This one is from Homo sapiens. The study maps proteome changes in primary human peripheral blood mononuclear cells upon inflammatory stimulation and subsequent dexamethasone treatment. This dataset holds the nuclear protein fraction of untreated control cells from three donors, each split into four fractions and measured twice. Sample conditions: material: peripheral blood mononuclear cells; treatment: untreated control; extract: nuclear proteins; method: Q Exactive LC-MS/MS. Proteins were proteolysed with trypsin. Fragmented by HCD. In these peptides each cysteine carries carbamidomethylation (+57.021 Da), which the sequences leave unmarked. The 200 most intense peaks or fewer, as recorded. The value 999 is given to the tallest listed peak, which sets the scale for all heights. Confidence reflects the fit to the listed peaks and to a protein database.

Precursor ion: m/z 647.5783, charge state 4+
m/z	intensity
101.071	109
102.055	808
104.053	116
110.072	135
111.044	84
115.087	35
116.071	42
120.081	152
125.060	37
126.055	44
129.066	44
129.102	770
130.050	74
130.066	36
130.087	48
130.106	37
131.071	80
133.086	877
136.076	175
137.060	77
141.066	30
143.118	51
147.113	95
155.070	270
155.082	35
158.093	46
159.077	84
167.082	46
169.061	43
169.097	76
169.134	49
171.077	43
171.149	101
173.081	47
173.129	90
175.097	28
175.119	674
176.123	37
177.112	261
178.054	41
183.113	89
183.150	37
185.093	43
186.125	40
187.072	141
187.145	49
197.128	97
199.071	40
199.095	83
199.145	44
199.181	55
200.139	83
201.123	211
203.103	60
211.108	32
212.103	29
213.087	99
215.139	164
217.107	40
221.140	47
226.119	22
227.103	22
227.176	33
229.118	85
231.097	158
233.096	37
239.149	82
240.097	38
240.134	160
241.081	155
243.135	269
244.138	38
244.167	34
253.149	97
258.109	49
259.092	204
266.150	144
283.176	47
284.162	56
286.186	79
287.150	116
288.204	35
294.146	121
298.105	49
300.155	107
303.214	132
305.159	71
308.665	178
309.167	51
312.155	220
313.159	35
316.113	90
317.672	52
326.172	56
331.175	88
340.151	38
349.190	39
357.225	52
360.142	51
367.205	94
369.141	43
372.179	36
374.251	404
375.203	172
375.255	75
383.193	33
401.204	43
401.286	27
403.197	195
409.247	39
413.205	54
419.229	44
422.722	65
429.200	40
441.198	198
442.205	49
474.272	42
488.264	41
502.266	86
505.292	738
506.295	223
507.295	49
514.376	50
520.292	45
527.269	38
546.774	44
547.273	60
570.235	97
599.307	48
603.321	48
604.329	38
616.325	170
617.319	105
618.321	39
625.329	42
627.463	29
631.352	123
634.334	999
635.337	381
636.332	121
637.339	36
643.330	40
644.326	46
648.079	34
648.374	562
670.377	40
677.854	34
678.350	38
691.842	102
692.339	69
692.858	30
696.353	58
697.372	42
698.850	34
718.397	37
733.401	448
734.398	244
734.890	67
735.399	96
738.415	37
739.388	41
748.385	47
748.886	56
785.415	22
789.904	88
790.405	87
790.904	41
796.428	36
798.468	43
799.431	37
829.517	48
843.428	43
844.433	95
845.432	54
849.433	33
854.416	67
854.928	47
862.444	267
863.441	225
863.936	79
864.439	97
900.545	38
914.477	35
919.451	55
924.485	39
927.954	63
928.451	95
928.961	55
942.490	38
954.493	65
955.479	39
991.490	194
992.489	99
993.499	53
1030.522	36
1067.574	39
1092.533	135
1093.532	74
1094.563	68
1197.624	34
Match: [-17.0265]-QSLEEQKKLEGELTEEVEMAKR
Probability: 99%
Also possible: n/a
Chemical formula: C109H183N29O41S | Precursor error: -0.2 ppm | Explained intensity: 58% | Cleavages seen: 16 of 21 | Organism: Homo sapiens | Measured neutral mass: 2586.284 Da | Order not fixed by the main ion series: Q1-S2, Q6-K8, E10-E12
Peak assignments:
mz,ion
101.071,immonium Q
102.055,immonium E
104.053,immonium M
158.093,y1-17
159.077,int. EG-28
169.061,int. EG-18
171.077,a2
173.129,int. SL-28
175.119,y1
176.123,y1 iso1
183.113,int. SL-18
187.072,int. EG
187.145,int. LT-28
197.128,int. LT-18
199.071,b2
200.139,int. AK
201.123,int. SL
203.103,int. TE-28
211.108,int. EV-18
213.087,int. TE-18
215.139,int. LT
229.118,int. EV
231.097,int. TE
240.097,int. EQ-18
241.081,int. EE-18
243.135,int. LE
244.138,int. LE iso1
253.149,y4^2
258.109,int. EQ
259.092,int. EE
284.162,a3
286.186,y2-17
294.146,b3-18
298.105,int. EGE-18
300.155,int. LEG
303.214,y2
308.665,y5-18^2
309.167,y5-18^2 iso1
312.155,b3
313.159,b3 iso1
316.113,int. EGE
317.672,y5^2
357.225,y3-17
360.142,int. TEE
367.205,y6^2
372.179,int. LEE
374.251,y3
375.255,y3 iso1
401.204,int. GELT
413.205,a4
422.722,y7-18^2
429.200,int. LEGE
441.198,b4
442.205,b4 iso1
488.264,y4-17
505.292,y4
506.295,y4 iso1
507.295,y4 iso2
546.774,y9^2
570.235,b5
616.325,y5-18
634.334,y5
635.337,y5 iso1
691.842,b12^2
692.339,b12^2 iso1
733.401,y6
734.398,y6 iso1
735.399,y6 iso2
748.385,b13^2
748.886,b13^2 iso1
789.904,b14-18^2
790.405,b14-18^2 iso1
790.904,b14-18^2 iso2
844.433,y7-18
845.432,y7-18 iso1
862.444,y7
863.441,y7 iso1
864.439,y7 iso2
927.954,b16^2
928.451,b16^2 iso1
928.961,b16^2 iso2
954.493,b8
991.490,y8
992.489,y8 iso1
993.499,y8 iso2
1067.574,b9
1092.533,y9
1093.532,y9 iso1